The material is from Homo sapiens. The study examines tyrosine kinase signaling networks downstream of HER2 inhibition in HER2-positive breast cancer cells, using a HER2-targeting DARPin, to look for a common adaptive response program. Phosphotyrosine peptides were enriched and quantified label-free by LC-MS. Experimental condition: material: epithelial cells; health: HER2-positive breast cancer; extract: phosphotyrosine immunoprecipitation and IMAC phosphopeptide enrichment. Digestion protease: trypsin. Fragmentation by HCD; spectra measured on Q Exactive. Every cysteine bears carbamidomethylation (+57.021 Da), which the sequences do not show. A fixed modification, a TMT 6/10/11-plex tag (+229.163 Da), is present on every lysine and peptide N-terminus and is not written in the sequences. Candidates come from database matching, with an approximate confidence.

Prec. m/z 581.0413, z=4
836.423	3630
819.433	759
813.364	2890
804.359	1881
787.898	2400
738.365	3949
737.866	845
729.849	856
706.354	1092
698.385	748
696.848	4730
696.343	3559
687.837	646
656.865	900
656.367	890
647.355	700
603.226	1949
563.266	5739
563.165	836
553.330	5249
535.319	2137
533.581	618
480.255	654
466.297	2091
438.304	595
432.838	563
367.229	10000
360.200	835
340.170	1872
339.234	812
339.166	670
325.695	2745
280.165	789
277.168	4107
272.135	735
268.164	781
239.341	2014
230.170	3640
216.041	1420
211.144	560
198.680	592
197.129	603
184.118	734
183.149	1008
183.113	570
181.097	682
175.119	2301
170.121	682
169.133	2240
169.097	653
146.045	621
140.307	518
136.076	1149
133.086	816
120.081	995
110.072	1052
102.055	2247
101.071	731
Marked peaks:
- y1, 175.12
- y3, 360.20
- y4, 603.23
- y6, 813.36
- y11 2+, 696.34
- b1, 367.23
- b1 2+, 184.12
- b2, 466.30
- b3, 553.33
- b3 2+, 277.17
- b4 2+, 325.70
- y2-NH3, 272.14
- y11-NH3 2+, 687.84
- y12-H3PO4 2+, 737.87
- b3-H2O, 535.32
- b3-H2O 2+, 268.16
- b10-H3PO4 2+, 656.37
- b10-NH3 2+, 696.85
- a1, 339.23
- a2, 438.30
- int PV-CO, 169.13
- int PI-CO, 183.15
- int PV, 197.13
- int PI, 211.14
- int PPRE, 480.26
- imm E, 102.06
- imm H, 110.07
- imm Y, 136.08
- imm Y(ph), 216.04
- tag ion, 230.17
- b10-H3PO4 2+ isotope, 656.87
Possible identities:
#1 HVSPVT[+79.9663]PPREVPIY[+79.9663]ANR | 99%
Formula: C95[13C]4H160N27[15N]O32P2
Share of listed intensity explained: 64%
Bond coverage: 9 of 16
Protein's organism: Homo sapiens
Neutral mass: 2320.136 Da
Stretches of unproven order: V5-T6, P7-V11, P12-I13, A15-N16